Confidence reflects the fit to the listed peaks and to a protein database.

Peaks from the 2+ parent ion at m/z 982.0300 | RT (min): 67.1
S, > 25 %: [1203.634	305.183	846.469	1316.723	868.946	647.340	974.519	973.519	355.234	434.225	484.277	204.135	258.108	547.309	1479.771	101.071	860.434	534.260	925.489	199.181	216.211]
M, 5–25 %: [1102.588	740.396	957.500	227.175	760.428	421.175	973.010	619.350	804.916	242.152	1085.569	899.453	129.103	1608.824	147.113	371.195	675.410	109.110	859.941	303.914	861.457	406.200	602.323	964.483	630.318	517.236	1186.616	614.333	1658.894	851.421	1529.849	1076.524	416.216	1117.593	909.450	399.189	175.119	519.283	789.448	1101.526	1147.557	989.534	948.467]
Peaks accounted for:
- 147.113: y1 +K
- 204.135: y2 +G
- 305.183: y3 +T
- 434.225: y4 +E
- 547.309: y5 +L
- 675.410: y6 +K
- 789.448: y7 +N
- 846.469: y8 +G
- 974.519: y9 +Q
- 1102.588: y10 +Q
- 1203.634: y11 +T
- 602.323: y11^2+
- 1316.723: y12 +I
- 1479.771: y13 +Y
- 740.396: y13^2+
- 1608.824: y14 +E
- 804.916: y14^2+
- 868.946: y15^2+ +Q
- 925.489: y16^2+ +L
- 227.175: b2 +IL
- 355.234: b3 +Q
- 484.277: b4 +E
- 647.340: b5 +Y
- 760.428: b6 +I
- 989.534: b8 +TQ
- 1117.593: b9 +Q
- 1529.849: b13
- 1658.894: b14 +E
- 129.103: y1-H2O
- 416.216: y4-H2O
- 957.500: y9-NH3
- 1085.569: y10-NH3
- 1186.616: y11-NH3
- 859.941: y15-H2O^2+
- 860.434: y15-NH3^2+
- 630.318: b5-NH3
- 199.181: a2
- 619.350: a5
- 973.519: precursor-NH3^2+
- 242.152: internal LQ
- 258.108: internal QE
- 371.195: internal LQE
- 406.200: internal EYI
- 421.175: internal QEY
- 534.260: internal LQEY
- 101.071: immonium Q
Interpretation: ILQEYITQQGNKLETGK
How sure: almost certain
Modified residues: none
Calculated monoisotopic mass: 1962.0422 Da
Matched intensity: 85%
Bonds covered: 16 of 16
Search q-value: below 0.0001
Observed mass: 1962.045 Da
Order taken from the database: none

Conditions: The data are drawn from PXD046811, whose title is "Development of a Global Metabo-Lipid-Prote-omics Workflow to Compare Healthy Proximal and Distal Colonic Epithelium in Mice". Biological source: Mus musculus. The sample: genotype: wild type; health: healthy. Protease for the digest: trypsin. Fragmentation: HCD; instrument: Q Exactive HF-X.